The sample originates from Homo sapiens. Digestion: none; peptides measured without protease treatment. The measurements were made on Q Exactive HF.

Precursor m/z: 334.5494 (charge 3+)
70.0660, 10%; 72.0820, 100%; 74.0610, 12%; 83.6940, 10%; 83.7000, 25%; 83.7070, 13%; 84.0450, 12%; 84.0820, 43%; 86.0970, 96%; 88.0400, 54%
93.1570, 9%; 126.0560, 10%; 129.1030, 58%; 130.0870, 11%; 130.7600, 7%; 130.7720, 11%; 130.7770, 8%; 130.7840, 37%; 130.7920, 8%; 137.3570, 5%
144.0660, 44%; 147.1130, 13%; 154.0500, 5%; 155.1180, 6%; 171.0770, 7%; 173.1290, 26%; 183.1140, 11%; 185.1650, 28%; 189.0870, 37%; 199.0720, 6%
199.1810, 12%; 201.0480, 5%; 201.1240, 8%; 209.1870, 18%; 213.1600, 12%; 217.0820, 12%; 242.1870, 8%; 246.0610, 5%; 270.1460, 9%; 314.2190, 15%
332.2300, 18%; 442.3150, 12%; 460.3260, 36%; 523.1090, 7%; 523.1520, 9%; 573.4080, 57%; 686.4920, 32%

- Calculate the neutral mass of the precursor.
  Using (m/z − 1.00728) × 3, the mass is 1000.626 Da.

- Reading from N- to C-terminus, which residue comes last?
  K, lysine.

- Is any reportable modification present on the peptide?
  No, there is none to report.

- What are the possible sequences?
  DTVLLKGKK
Conf.: confident

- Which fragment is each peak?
  - y1, 147.1130
- y1++, 74.0610
- y3, 332.2300
- y4, 460.3260
- y5, 573.4080
- y6, 686.4920
- b2, 217.0820
- y1-H2O, 129.1030
- y1-NH3, 130.0870
- y3-H2O, 314.2190
- y4-H2O, 442.3150
- b2-H2O, 199.0720
- a1, 88.0400
- a2, 189.0870
- TV-CO internal, 173.1290
- TV-H2O internal, 183.1140
- VL-CO internal, 185.1650
- TV internal, 201.1240
- VL internal, 213.1600
- LK internal, 242.1870
- imm V, 72.0820
- imm K-NH3, 84.0820
- imm L/I, 86.0970

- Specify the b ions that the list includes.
  b2.

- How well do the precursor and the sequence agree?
  The m/z should be 334.5500 in theory, so the error is -1.7 ppm.

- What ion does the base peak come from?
  Ion: imm V. m/z: 72.0820. Corresponds to the immonium ion of valine.

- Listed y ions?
  y1, y3, y4, y5 and y6.